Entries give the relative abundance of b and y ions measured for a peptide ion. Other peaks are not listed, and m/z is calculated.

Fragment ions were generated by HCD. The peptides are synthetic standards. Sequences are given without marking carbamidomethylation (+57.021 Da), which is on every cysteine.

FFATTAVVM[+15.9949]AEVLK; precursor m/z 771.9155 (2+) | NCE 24
147.11	11	y1
260.20	20	y2
295.14	100	b2
359.27	13	y3
366.18	51	b3
467.23	25	b4
488.31	9	y4
538.80	8	y10^2+
559.34	12	y5
568.28	8	b5
589.33	6	y11^2+
624.85	6	y12^2+
639.31	19	b6
706.38	38	y6
738.38	16	b7
805.45	92	y7
837.45	4	b8
904.52	94	y8
975.55	90	y9
1055.52	5	b10
1076.60	83	y10
1177.65	75	y11
1184.57	4	b11
1248.69	89	y12

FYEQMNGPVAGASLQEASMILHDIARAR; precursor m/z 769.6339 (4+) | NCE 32
175.12	9	y1
293.69	2	y5^2+
311.14	24	b2
419.74	2	y7^2+
440.18	9	b3
476.28	5	y8^2+
532.82	5	y9^2+
537.62	3	y14^3+
568.24	12	b4
575.31	3	y15^3+
586.38	17	y5
604.32	3	y16^3+
641.86	17	y11^2+
670.69	2	y19^3+
677.37	46	y12^2+
699.28	10	b5
701.41	4	y6
736.06	8	y21^3+
741.90	67	y13^2+
805.93	100	y14^2+
813.32	5	b6
838.46	3	y7
862.47	34	y15^2+
870.35	29	b7
905.98	59	y16^2+
941.50	20	y17^2+
970.01	99	y18^2+
1005.53	67	y19^2+
1055.07	10	y20^2+
1066.47	7	b9
1103.59	8	y21^2+
1132.10	5	y22^2+
1189.12	3	y23^2+

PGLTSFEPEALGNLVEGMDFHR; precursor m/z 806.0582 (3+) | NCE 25
155.08	20	b2
175.12	13	y1
268.17	33	b3
312.18	11	y2
369.21	20	b4
381.67	7	y6^2+
446.19	13	y7^2+
456.25	13	b5
459.25	9	y3
495.73	26	y8^2+
552.27	10	y9^2+
574.27	13	y4
603.31	14	b6
609.29	10	y10^2+
637.80	17	y11^2+
694.34	9	y12^2+
705.31	11	y5
729.86	4	y13^2+
732.36	64	b7
762.34	58	y6
794.38	9	y14^2+
842.91	67	y15^2+
891.38	100	y7
907.43	17	y16^2+
958.45	10	b9
980.96	17	y17^2+
990.45	59	y8
1024.48	24	y18^2+
1029.49	20	b10
1075.00	24	y19^2+
1103.53	8	y9
1121.53	3	b21^2+
1131.55	5	y20^2+
1142.57	13	b11
1160.06	7	y21^2+
1199.59	8	b12
1217.57	4	y10
1274.59	14	y11
1313.64	18	b13
1387.68	2	y12
1426.72	10	b14
1525.79	2	b15

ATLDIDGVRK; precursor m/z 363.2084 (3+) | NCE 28
147.11	16	y1
173.09	23	b2
230.16	20	y4^2+
303.21	8	y2
344.21	30	y6^2+
401.72	41	y7^2+
458.27	30	y8^2+
459.30	59	y4
508.79	10	y9^2+
574.33	100	y5
687.41	49	y6
802.44	86	y7

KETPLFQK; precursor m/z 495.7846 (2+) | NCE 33
147.11	66	y1
258.14	24	b2
275.17	13	y2
359.19	57	b3
422.24	31	y3
632.38	100	y5

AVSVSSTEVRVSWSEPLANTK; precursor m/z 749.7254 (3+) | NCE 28
147.11	3	y1
171.11	30	b2
248.16	4	y2
258.14	18	b3
322.19	3	y6^2+
357.21	2	b4
362.20	5	y3
433.24	3	y4
444.25	4	b5
508.77	1	b10^2+
601.82	1	b12^2+
643.38	19	y6
694.37	4	y12^2+
694.86	2	b13^2+
738.38	2	b14^2+
743.90	8	y13^2+
772.42	4	y7
808.43	7	y14^2+
858.95	12	y15^2+
859.45	17	y8
860.44	4	b9
902.47	28	y16^2+
945.98	100	y17^2+
995.52	21	y18^2+
1000.51	2	b19^2+
1039.03	91	y19^2+
1045.53	4	y9
1132.56	2	y10

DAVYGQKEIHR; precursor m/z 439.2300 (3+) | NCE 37
175.12	76	y1
187.07	71	b2
286.14	8	b3
312.18	43	y2
341.70	19	y5^2+
405.73	5	y6^2+
425.26	60	y3
434.24	54	y7^2+
515.78	52	y8^2+
554.30	100	y4
565.31	7	y9^2+
682.40	95	y5
810.46	16	y6
867.48	66	y7
1030.54	15	y8

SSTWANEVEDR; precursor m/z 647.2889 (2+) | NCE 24
175.07	6	b2
175.12	7	y1
276.12	7	b3
290.15	11	y2
381.17	1	y6^2+
416.69	1	y7^2+
419.19	24	y3
462.20	8	b4
509.73	26	y8^2+
518.26	29	y4
533.24	12	b5
560.26	44	y9^2+
603.77	4	y10^2+
647.30	82	y5
761.34	78	y6
776.32	4	b7
832.38	100	y7
875.39	2	b8
1004.43	1	b9
1018.46	41	y8
1119.51	9	y9
1206.54	1	y10

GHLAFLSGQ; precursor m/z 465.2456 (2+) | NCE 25
147.08	100	y1
195.09	13	b2
204.10	86	y2
263.64	1	b5^2+
291.13	43	y3
308.17	21	b3
320.18	3	b6^2+
363.70	3	b7^2+
379.21	27	b4
392.21	2	b8^2+
404.21	8	y4
526.28	48	b5
551.28	3	y5
639.36	71	b6
726.39	44	b7
735.40	1	y7
783.41	24	b8

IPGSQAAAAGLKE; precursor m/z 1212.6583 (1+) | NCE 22
517.30	6	y5
554.29	4	b6
588.34	13	y6
625.33	15	b7
659.37	18	y7
696.37	35	b8
730.41	10	y8
767.40	47	b9
824.43	25	b10
937.51	92	b11
945.50	4	y10
1002.52	71	y11
1065.61	100	b12
1099.57	18	y12

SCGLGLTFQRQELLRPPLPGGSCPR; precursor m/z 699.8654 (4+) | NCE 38
175.12	23	y1
248.07	29	b2
272.17	13	y2
305.09	42	b3
365.67	10	y7^2+
519.26	25	y10^2+
597.31	5	y11^2+
633.28	10	y6
653.86	3	y12^2+
654.35	9	y17^3+
703.38	15	y18^3+
710.40	20	y13^2+
730.33	46	y7
737.06	26	y19^3+
774.92	10	y14^2+
793.76	93	y21^3+
831.46	27	y22^3+
838.95	13	y15^2+
843.41	4	y8
850.46	100	y23^3+
903.81	5	y24^3+
940.47	16	y9
981.03	3	y17^2+
1037.52	59	y10
1054.56	4	y18^2+

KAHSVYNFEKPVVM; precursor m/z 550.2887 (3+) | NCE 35
150.06	100	y1
200.14	5	b2
212.62	2	b4^2+
249.13	22	y2
262.15	4	b5^2+
287.18	1	y5^2+
337.20	10	b3
343.68	8	b6^2+
348.20	1	y3
400.71	7	b7^2+
424.23	5	b4
425.23	1	y7^2+
445.25	10	y4
474.24	4	b8^2+
523.30	12	b5
538.76	2	b9^2+
573.34	5	y5
602.81	3	b10^2+
651.34	4	b11^2+
656.83	1	y11^2+
686.36	5	b6
700.87	7	b12^2+
702.39	4	y6
750.40	2	b13^2+
800.40	5	b7
849.45	2	y7
947.47	3	b8
963.50	1	y8
1076.52	6	b9
1204.61	1	b10

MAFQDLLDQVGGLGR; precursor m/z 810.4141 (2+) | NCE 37
175.12	38	y1
203.08	45	b2
232.14	14	y2
350.15	19	b3
402.25	22	y4
459.27	74	y5
558.34	18	y6
686.39	100	y7
801.42	90	y8
914.51	93	y9
1027.59	62	y10
1142.62	66	y11
1270.68	30	y12

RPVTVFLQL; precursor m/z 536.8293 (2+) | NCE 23
132.10	44	y1
254.16	3	b2
260.16	76	y2
350.71	26	b6^2+
353.23	7	b3
373.24	13	y3
407.25	32	b7^2+
454.28	5	b4
471.28	19	b8^2+
520.31	6	y4
553.35	43	b5
700.41	100	b6
813.50	57	b7
941.56	6	b8